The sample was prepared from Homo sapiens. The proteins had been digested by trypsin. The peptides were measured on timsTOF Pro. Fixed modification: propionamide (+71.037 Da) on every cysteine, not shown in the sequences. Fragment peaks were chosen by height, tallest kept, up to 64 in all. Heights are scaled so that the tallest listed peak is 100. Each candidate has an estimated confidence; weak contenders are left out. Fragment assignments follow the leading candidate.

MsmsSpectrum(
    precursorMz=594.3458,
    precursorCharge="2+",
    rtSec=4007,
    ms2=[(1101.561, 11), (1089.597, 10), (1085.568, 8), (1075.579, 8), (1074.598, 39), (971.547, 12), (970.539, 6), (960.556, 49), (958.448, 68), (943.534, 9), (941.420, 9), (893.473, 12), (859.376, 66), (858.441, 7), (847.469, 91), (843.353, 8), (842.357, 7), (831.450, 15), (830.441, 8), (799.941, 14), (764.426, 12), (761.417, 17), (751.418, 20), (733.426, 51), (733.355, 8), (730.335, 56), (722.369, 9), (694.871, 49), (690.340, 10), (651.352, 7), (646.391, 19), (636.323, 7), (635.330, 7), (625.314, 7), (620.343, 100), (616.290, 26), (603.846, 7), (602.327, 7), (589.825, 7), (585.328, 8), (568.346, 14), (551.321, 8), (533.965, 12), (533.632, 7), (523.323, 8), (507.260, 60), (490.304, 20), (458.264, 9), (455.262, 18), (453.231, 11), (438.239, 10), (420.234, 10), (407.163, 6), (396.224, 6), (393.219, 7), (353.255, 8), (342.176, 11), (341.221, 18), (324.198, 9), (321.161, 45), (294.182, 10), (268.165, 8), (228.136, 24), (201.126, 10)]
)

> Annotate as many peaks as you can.
620.34 (y5) | 847.47 (y7) | 507.26 (y4) | 733.43 (y6) | 960.56 (y8) | 321.16 (y2) | 1074.60 (y9) | 228.14 (b2) | 455.26 (b4) | 341.22 (b3) | 568.35 (b5) | 342.18 (int(NIN)) | 438.24 (b4-NH3) | 420.23 (y3) | 324.20 (b3-NH3) | 943.53 (y8-NH3) | 551.32 (b5-NH3) | 830.44 (y7-NH3) | 602.33 (y5-H2O)

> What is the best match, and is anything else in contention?
ININILSVCK, firm, 99%

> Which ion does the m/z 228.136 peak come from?
The peak at m/z 228.136 is assigned to b2, which represents the first 2 residues (IN), charge 1+.

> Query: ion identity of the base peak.
m/z 620.343, ion y5, the last 5 residues (LSVCK), charge 1+.